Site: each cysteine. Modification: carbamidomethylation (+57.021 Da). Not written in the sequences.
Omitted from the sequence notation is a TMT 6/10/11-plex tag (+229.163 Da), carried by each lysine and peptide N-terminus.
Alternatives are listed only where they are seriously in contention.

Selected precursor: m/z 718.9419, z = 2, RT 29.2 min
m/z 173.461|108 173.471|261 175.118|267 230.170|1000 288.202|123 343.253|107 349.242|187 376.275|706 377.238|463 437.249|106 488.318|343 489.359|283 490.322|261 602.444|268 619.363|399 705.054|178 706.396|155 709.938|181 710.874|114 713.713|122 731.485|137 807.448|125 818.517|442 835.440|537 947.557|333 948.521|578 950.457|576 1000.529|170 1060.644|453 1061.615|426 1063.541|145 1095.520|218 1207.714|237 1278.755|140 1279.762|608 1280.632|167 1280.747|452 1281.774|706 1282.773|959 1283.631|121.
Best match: FLESELIK (confident, 99%)
Modifications: only the fixed ones | Formula: C62[13C]8H115N11[15N]2O18 | Calculated mass: 1435.8692 Da | Source protein: Glutamate carboxypeptidase-like protein (CTHT_0040340, G0S9Y6) | Observed mass: 1435.869 Da | Residues the ladder does not order: none
Interpreted peaks: whole tag = 230.170, a1 = 349.242, y1 = 376.275, b1 = 377.238, y2 = 489.359, b2 = 490.322, y3 = 602.444, b3 = 619.363, b4 = 706.396, p-H2O²⁺ = 709.938, y4 = 731.485, a5 = 807.448, y5 = 818.517, b5 = 835.440, y6 = 947.557, b6 = 948.521, y7 = 1060.644, b7 = 1061.615
Probable co-eluting peptide: LNFCADLLSR (2+, m/z 719.39): y1 = 175.118, y4 = 488.318, b6 = 950.457, b7 = 1063.541, y9 = 1095.520

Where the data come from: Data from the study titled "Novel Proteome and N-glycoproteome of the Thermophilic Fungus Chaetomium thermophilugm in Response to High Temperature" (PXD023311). Taxon: Thermochaetoides thermophila. Mycelium ground in liquid nitrogen, phenol extraction, trypsin digestion, TMT-10plex labelling, high-pH reversed-phase fractionation; HILIC glycopeptide enrichment with PNGase F deglycosylation; nanoLC-MS/MS data-dependent acquisition on Orbitrap. Conditions of this sample: strain: CGMCC 3.17990; material: mycelium; medium: CCM medium; time: 3 days growth; temperature: 30, 50 and 55 °C mixed in one TMT set; fraction: 2. Protein digestion was performed with trypsin. The mass spectrometer used was Q Exactive Plus, with HCD as the fragmentation method.